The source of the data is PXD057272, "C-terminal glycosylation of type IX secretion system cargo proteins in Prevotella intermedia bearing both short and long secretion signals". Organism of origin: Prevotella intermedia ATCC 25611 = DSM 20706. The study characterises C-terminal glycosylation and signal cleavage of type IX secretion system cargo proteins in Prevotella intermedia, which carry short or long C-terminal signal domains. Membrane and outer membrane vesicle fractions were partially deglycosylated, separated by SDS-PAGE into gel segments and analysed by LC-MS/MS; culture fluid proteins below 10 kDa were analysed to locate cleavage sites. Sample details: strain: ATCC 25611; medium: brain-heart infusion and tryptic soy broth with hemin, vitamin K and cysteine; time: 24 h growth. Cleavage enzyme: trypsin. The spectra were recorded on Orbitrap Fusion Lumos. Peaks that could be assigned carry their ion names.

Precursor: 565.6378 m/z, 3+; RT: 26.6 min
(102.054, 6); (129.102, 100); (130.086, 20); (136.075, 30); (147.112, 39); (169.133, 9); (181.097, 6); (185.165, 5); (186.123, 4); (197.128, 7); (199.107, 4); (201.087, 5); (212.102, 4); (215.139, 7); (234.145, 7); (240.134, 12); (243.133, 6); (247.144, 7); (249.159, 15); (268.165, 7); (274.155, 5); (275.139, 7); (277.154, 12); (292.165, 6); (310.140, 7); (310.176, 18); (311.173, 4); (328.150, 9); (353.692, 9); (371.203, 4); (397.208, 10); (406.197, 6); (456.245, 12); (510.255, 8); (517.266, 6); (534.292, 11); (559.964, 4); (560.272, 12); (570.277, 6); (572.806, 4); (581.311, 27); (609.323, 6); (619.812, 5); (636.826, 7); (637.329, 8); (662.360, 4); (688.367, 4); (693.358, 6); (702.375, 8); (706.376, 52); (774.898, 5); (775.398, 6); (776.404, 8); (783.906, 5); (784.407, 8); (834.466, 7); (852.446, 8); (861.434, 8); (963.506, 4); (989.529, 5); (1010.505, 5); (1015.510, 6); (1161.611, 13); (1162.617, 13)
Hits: none found
Measured neutral mass: 1693.892 Da